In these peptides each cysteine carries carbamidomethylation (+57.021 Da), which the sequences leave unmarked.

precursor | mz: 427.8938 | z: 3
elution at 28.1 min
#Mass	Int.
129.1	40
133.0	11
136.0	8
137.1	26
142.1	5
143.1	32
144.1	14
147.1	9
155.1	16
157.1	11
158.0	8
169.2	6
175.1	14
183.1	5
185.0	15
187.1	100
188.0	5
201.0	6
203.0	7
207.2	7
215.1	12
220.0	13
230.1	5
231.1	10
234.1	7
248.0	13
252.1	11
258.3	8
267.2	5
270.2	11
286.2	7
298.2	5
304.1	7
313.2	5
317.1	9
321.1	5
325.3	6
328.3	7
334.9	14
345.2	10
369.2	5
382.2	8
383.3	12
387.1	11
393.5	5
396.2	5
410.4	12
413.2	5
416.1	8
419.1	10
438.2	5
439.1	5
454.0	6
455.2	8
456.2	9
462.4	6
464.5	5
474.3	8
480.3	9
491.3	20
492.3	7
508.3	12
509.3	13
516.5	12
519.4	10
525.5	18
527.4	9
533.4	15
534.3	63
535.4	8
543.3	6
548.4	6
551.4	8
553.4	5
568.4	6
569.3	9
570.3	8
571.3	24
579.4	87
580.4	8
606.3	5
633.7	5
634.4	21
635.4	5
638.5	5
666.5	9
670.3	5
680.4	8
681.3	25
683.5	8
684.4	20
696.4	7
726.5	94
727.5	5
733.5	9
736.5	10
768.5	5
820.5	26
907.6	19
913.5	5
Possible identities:
- TICSSVDK[Label:13C(6)15N(2)]LDK[Label:13C(6)15N(2)] | 0.99
PTMs: a heavy SILAC label on K8 and a heavy SILAC label on K11; Molecular formula: C40[13C]12H92N10[15N]4O20S; Theoretical neutral mass: 1280.6617 Da; Mass error: -1.7 ppm; Bond coverage: 9 of 10; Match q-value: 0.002; Order taken from the database: T1-I2
Labelled peaks: y1 155.1, a2 187.1, b2 215.1, y2 270.2, b7++ 382.2, y3 383.3, y4 519.4, y9++ 534.3, y5 634.4, y5 M+1 635.4, y6 733.5, y7 820.5, y8 907.6

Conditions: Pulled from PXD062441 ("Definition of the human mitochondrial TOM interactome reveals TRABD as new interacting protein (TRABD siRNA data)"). The biological source of the sample is Homo sapiens. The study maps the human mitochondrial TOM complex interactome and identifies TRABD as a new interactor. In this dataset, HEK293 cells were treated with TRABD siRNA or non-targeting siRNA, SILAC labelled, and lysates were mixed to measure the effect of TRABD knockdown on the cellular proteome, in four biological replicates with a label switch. Sample details: strain: HEK293 Flp-In T-REx; material: whole cell lysate; medium: SILAC DMEM high glucose with 10% dialyzed FBS; time: 72 h after siRNA transfection; silac mix: TRABD siRNA versus non-targeting siRNA. The digestion used trypsin. Fragmentation: HCD; instrument: Orbitrap Ascend. Expect fragment mass errors of up to 0.5 m/z.